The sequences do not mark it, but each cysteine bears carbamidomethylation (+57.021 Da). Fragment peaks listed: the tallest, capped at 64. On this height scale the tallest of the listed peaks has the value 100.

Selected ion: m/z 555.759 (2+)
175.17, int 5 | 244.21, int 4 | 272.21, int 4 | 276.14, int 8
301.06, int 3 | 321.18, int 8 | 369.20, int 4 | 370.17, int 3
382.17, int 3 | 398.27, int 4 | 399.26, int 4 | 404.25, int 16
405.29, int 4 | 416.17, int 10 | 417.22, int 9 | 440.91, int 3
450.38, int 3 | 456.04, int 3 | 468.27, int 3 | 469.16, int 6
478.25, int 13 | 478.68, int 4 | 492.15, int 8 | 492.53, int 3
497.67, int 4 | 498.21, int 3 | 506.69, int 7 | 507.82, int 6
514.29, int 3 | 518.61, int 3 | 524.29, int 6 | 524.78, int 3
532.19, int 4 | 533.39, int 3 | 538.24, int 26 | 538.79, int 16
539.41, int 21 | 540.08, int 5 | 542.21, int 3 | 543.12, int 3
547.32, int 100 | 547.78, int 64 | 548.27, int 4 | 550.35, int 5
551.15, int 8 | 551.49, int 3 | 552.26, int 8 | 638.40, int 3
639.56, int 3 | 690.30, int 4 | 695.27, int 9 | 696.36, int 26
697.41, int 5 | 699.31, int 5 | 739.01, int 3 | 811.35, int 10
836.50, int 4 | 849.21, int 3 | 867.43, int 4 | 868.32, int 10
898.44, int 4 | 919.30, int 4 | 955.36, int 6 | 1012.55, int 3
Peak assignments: y1 175.17, b3 244.21, y2 276.14, b4 301.06, y4 404.25, y4 isotope 405.29, b5 416.17, a7 532.19, b7-H2O 542.21, y6 638.40, y7 695.27, y9 867.43
Peptide matches:
1. VGSGDGSFGATR - very strong, 99%
Modifications: none; Share of listed intensity explained: 13%; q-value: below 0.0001; Taxon: Prymnesium parvum; Measured neutral mass: 1109.503 Da; Stretches of unproven order: V1-S3, S7-F8, G9-A10

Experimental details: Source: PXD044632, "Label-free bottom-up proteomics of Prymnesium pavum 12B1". The biological source of the sample is Prymnesium parvum. Sample details: strain: 12B1; material: lyophilized cell pellet; extract: tryptic peptides (urea/SDS lysate). Digestion enzyme: trypsin. Which instrument and fragmentation? Orbitrap Fusion and CID. The fragment scans are low resolution (about ±0.5 m/z).